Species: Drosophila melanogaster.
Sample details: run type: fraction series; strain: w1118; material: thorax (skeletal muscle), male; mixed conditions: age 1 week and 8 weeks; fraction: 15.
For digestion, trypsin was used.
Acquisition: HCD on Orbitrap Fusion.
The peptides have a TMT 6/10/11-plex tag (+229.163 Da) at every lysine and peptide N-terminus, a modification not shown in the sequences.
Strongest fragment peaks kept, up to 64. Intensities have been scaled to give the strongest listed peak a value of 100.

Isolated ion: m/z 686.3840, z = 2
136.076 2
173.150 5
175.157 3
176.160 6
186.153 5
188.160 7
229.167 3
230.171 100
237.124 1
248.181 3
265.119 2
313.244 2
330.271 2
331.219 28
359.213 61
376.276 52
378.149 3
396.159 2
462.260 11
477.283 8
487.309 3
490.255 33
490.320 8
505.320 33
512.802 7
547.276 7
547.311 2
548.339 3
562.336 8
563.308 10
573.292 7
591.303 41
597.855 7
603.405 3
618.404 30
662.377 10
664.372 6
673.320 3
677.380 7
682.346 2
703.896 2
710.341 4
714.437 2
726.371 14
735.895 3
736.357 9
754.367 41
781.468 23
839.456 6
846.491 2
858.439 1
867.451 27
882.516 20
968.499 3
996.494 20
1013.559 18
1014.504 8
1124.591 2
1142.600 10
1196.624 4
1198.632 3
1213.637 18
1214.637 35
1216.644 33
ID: EMTYLEK, 0.99
Modified residues: only the fixed ones
Chemical formula: C56[13C]8H104N10[15N]2O18S
Monoisotopic mass: 1370.7521 Da
Mass error: +1.0 ppm
Matched intensity: 72%
Backbone bonds with an ion: 6 of 6
Source protein: Probable cytochrome P450 6a20 (Cyp6a20, Q9V773)
Position in protein: 353-359
Organism: Drosophila melanogaster
Observed mass: 1370.753 Da
Stretches of unproven order: none
Assigned peaks: 136.076 = imm(Y); 230.171 = tag ion; 237.124 = internal TY-CO; 265.119 = internal TY; 331.219 = a(1); 359.213 = b(1); 376.276 = y(1); 378.149 = internal MTY-H2O; 396.159 = internal MTY; 462.260 = a(2); 487.309 = y(2)-H2O; 490.255 = b(2); 505.320 = y(2); 563.308 = a(3); 573.292 = b(3)-H2O; 591.303 = b(3); 618.404 = y(3); 677.380 = p-H2O++; 726.371 = a(4); 736.357 = b(4)-H2O; 754.367 = b(4); 781.468 = y(4); 839.456 = a(5); 867.451 = b(5); 882.516 = y(5); 968.499 = a(6); 996.494 = b(6); 1013.559 = y(6)